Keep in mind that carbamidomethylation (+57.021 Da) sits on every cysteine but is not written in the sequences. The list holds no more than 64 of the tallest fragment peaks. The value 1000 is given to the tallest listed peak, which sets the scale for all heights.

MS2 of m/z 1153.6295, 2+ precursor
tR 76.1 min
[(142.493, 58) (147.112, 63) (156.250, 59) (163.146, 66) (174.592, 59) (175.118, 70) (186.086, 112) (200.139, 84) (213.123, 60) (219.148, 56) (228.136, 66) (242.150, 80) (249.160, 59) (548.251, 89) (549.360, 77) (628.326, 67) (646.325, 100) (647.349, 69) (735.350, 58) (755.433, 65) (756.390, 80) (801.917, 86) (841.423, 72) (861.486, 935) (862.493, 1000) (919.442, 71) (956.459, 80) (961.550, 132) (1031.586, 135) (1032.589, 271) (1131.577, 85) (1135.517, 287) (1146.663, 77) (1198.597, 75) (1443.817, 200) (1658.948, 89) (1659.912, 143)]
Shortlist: no peptide assigned
Measured neutral mass: 2305.244 Da

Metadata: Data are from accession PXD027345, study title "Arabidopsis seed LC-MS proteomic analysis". Sample: Arabidopsis thaliana. The sample: strain: Columbia-0; material: germinating seeds; genotype: wild type; extract: total protein, chloroform/methanol precipitation, tryptic digest. enzyme=trypsin. MS/MS on Q Exactive HF, fragmentation by HCD.